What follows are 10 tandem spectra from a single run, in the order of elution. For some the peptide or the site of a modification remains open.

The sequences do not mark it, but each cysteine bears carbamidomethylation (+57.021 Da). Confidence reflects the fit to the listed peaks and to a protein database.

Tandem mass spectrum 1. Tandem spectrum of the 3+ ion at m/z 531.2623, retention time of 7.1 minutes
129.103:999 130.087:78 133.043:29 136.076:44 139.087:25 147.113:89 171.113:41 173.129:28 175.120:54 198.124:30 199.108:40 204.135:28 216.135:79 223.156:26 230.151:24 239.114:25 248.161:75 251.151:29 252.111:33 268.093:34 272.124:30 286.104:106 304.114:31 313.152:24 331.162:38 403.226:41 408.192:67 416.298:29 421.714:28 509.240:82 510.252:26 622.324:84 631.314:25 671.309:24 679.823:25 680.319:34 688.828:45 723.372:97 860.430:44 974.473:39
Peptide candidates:
* SKDSTVNHTLTCTK 99%
Theoretical neutral mass: 1590.7672 Da
Bond coverage: 10 of 13
Identified fragments:
y1-H2O: 129.103
y1-NH3: 130.087
immonium C(cam): 133.043
y1: 147.113
b2-H2O: 198.124
b2-NH3: 199.108
b2: 216.135
y2-H2O: 230.151
y2: 248.161
int DST-H2O: 286.104
int DST: 304.114
b3-H2O: 313.152
b3: 331.162
y3: 408.192
y7-H2O++: 421.714
y4: 509.240
y5: 622.324
y11++: 631.314
y12-H2O++: 679.823
y12-NH3++: 680.319
y12++: 688.828
y6: 723.372
y7: 860.430
y8: 974.473

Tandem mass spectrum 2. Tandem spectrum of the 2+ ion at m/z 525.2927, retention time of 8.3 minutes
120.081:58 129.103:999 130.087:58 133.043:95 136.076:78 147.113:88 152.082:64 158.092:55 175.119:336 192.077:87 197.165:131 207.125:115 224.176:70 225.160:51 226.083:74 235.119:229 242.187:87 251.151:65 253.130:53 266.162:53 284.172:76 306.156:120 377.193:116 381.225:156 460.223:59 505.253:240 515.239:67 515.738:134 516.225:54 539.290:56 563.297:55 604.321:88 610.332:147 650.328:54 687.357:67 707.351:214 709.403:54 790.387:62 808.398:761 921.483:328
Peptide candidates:
* KLTGSTVGMR 99%
Theoretical neutral mass: 1048.5699 Da
Bond coverage: 7 of 9
Identified fragments:
y1-NH3: 158.092
y1: 175.119
b2-H2O: 224.176
b2-NH3: 225.160
b2: 242.187
y2: 306.156
y5: 563.297
y6: 650.328
y7: 707.351
y8-H2O: 790.387
y8: 808.398
y9: 921.483

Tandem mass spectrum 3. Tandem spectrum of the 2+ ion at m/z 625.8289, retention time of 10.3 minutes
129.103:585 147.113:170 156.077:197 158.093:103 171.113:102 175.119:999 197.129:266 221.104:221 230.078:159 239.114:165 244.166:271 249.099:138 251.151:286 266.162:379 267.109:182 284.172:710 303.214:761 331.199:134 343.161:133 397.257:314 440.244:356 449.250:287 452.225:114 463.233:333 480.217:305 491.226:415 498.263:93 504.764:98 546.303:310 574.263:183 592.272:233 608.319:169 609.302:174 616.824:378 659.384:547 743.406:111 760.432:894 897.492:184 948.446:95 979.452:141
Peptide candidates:
* (pyro)-QIEHTLNEKR 99%
Theoretical neutral mass: 1249.6415 Da
Bond coverage: 6 of 9
Identified fragments:
y1-NH3: 158.093
y1: 175.119
a2: 197.129
int HT-H2O: 221.104
int HT: 239.114
int EH-H2O: 249.099
int EH: 267.109
y2: 303.214
y7-H2O++: 440.244
y7++: 449.250
a4: 463.233
b4: 491.226
y8-H2O++: 504.764
y4: 546.303
b5-H2O: 574.263
b5: 592.272
prec-H2O++: 616.824
y5: 659.384
y6-NH3: 743.406
y6: 760.432
y7: 897.492
b8: 948.446

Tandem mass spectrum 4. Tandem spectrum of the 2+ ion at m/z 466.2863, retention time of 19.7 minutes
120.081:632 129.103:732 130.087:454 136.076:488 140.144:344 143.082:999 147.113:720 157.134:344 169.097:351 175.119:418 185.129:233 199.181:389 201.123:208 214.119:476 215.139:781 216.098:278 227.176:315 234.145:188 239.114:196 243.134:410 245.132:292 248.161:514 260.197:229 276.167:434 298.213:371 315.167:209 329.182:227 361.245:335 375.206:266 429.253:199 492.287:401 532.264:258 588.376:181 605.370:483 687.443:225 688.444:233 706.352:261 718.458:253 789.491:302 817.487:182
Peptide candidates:
* AAALLMLTK 99%
Theoretical neutral mass: 930.5572 Da
Bond coverage: 7 of 8
Identified fragments:
y1-H2O: 129.103
y1-NH3: 130.087
b2: 143.082
y1: 147.113
b3: 214.119
y2: 248.161
int ALL: 298.213
y3: 361.245
int ALLM: 429.253
y4: 492.287
y5: 605.370
y6: 718.458
y7: 789.491

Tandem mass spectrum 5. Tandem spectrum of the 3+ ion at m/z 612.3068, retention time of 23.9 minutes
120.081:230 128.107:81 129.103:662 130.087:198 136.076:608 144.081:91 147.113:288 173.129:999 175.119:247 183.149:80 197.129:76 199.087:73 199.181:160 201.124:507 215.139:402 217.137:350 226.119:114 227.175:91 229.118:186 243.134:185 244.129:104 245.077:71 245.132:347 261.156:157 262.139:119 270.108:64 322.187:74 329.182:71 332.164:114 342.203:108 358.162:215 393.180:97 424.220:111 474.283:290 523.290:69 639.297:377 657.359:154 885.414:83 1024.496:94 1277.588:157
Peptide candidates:
* TVMLIPGDKMNEIMDK 90%
Theoretical neutral mass: 1833.9039 Da
Bond coverage: 6 of 15
Identified fragments:
y1-H2O: 129.103
y1-NH3: 130.087
y1: 147.113
a2: 173.129
b2: 201.124
y2-H2O: 244.129
y2: 262.139
int PGD: 270.108
b3: 332.164
y3: 393.180
y11++: 639.297
y11: 1277.588
Probable second peptide in the scan: LEDLIVKDGLTDVYNK, charge 3, m/z 612.33; its peaks: b2 243.134, y2 261.156, b3 358.162, y3 424.220, y4 523.290, y9 1024.496

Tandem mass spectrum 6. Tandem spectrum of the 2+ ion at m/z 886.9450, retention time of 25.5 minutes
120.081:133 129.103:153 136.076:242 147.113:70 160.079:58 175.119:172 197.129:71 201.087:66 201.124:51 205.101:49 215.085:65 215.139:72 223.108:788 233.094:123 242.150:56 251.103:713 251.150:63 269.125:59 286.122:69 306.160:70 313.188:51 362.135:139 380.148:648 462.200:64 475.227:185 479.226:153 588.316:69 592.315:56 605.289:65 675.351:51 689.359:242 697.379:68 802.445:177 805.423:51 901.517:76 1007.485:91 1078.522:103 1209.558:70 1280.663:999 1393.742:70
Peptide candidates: unidentified

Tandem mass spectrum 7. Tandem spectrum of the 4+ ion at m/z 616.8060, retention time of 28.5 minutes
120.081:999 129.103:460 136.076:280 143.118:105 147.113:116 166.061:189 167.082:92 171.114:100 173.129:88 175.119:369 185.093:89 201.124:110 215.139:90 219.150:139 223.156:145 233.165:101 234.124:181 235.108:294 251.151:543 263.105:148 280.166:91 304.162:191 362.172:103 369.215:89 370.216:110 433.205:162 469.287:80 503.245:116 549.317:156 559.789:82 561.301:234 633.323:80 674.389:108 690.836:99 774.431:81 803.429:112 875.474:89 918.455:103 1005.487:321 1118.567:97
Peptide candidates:
* KGHIENPGDGLFAPLPTYSYCK 50%
Identified fragments:
immonium F: 120.081
y1-H2O: 129.103
immonium Y: 136.076
y1: 147.113
int PTY: 362.172
b10++: 503.245
b11++: 559.789
b12++: 633.323
b10: 1005.487
b11: 1118.567

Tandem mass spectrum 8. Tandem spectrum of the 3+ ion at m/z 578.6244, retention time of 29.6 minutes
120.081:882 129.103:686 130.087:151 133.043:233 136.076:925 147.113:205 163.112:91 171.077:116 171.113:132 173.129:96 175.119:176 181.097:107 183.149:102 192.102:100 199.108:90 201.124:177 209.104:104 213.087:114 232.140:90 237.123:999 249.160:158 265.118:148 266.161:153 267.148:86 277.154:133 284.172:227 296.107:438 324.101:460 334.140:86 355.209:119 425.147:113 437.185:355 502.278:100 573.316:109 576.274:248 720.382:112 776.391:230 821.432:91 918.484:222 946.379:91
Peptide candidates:
* AASAFFTYVSLSQEGR 90%
Theoretical neutral mass: 1732.8420 Da
Bond coverage: 5 of 15
Identified fragments:
immonium F: 120.081
immonium Y: 136.076
y1: 175.119
y3++: 181.097
y2: 232.140
y5: 576.274
y7: 776.391

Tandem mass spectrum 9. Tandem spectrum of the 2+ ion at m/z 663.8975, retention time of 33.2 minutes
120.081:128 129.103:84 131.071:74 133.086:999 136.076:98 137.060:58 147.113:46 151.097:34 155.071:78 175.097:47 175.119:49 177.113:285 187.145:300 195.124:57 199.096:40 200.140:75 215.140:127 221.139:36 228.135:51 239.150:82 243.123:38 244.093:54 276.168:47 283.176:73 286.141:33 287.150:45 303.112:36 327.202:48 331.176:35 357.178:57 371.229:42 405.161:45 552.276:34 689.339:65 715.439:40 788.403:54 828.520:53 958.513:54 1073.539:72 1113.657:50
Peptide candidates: no peptide assigned

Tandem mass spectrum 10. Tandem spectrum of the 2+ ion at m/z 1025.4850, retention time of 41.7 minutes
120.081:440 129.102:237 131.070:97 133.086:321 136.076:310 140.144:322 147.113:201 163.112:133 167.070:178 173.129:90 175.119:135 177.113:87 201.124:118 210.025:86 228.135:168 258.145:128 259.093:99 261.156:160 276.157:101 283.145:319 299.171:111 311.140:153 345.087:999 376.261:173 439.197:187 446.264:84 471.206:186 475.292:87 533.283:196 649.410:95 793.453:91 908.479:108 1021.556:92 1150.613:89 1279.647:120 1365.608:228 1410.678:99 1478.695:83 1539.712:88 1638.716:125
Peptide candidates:
* GVAALCIGGGMGIAMCVQRE 90%
Theoretical neutral mass: 2048.9628 Da
Bond coverage: 5 of 19
Identified fragments:
a2: 129.102
b3: 228.135
b4: 299.171
y13: 1365.608
y14: 1478.695
y15: 1638.716
Probable second peptide in the scan: FYQAEMEELDFISAVEK, charge 2, m/z 1024.98; its peaks: y1 147.113, y2 276.157, b2 311.140, b3 439.197, y4 446.264, y8 908.479, y9 1021.556, y11 1279.647, y12 1410.678

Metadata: Organism of origin: Homo sapiens. Recorded for this sample: strain: Panc-1; material: pancreatic ductal adenocarcinoma cells; treatment: pull-down with bait Flag-PAI-1; extract: anti-Flag immunoprecipitate. Cleaved with trypsin. Measured on Q Exactive Plus (HCD).